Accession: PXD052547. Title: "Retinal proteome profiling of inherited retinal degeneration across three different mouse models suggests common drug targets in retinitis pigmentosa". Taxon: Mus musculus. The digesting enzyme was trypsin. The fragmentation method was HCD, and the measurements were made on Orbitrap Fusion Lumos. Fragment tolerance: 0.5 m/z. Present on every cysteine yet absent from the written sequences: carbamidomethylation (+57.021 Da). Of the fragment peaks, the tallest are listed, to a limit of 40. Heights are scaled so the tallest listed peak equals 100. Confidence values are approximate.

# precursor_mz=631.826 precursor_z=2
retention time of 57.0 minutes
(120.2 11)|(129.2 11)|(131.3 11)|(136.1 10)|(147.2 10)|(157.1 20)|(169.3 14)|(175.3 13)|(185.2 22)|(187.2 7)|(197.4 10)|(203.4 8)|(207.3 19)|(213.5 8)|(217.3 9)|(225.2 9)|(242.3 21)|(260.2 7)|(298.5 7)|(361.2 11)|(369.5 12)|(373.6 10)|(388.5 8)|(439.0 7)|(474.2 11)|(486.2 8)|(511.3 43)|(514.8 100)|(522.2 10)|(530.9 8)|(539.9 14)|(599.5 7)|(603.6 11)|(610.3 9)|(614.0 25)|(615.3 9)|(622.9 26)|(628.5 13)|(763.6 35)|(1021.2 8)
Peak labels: 175.3 y1+, 361.2 y3+, 474.2 y4+, 603.6 y5+, 763.6 y6+, 439.0 y7++, 539.9 y9++, 185.2 b2+, 369.5 b4-H2O+, 157.1 a2+ or y1-H2O+, 622.9 precursor-H2O++
Interpretation: ALTTLCELADR
Chance of being right: 0.99
Elemental formula: C52H91N15O19S
Calculated mass: 1261.6336 Da
Cleavages seen: 7 of 10
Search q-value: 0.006
Protein: Steroid hormone receptor ERR2 (Esrrb, Q61539)
Neutral mass: 1261.637 Da